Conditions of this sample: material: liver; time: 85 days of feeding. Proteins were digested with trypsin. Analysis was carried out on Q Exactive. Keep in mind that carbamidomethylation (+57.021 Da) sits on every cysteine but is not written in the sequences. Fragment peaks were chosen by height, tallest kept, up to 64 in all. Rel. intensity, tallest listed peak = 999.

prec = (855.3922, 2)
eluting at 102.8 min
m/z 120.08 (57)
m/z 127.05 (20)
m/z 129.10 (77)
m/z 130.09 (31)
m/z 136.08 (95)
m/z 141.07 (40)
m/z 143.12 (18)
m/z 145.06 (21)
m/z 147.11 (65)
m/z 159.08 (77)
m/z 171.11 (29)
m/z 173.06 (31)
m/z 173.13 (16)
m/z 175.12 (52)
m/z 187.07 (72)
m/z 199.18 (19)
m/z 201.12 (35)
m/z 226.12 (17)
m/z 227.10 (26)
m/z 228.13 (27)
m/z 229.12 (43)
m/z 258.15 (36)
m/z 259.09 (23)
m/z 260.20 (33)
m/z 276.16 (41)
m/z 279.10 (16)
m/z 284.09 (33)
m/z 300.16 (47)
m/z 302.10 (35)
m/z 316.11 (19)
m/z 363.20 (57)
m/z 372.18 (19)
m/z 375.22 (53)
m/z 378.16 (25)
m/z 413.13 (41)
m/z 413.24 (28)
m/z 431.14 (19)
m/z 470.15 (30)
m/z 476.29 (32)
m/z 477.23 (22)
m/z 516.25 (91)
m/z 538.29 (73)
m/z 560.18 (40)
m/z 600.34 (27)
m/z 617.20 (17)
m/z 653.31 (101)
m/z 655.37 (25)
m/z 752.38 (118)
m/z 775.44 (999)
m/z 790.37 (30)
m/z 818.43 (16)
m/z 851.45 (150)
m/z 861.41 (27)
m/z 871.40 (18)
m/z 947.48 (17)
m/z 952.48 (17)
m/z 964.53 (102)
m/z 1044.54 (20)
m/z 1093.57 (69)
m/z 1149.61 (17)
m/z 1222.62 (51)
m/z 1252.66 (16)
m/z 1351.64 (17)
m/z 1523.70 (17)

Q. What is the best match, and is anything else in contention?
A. GEDGEEELVVDYVEK
Confidence in the match: confident, 99%

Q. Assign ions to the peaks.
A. y1-H2O+ (129.10) | y1-NH3+ (130.09) | imm(Y) (136.08) | y1+ (147.11) | a2+ (159.08) | b2+ (187.07) | y2-H2O+ (258.15) | y2+ (276.16) | b3-H2O+ (284.09) | b3+ (302.10) | int(GEE) (316.11) | int(EEL) (372.18) | y3+ (375.22) | int(VDY) (378.16) | int(EDGE) (431.14) | b5-H2O+ (470.15) | int(VVDY) (477.23) | y4+ (538.29) | b6+ (617.20) | y5+ (653.31) | y6+ (752.38) | y7+ (851.45) | y8+ (964.53) | y9+ (1093.57) | y10+ (1222.62) | y13+ (1523.70)

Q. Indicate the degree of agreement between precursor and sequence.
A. The calculated m/z equals 855.3912; accordingly, the error equals +1.1 ppm.

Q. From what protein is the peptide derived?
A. 10-formyltetrahydrofolate dehydrogenase (aldh1l1, A0A8P4KKV0), residues 396 to 410.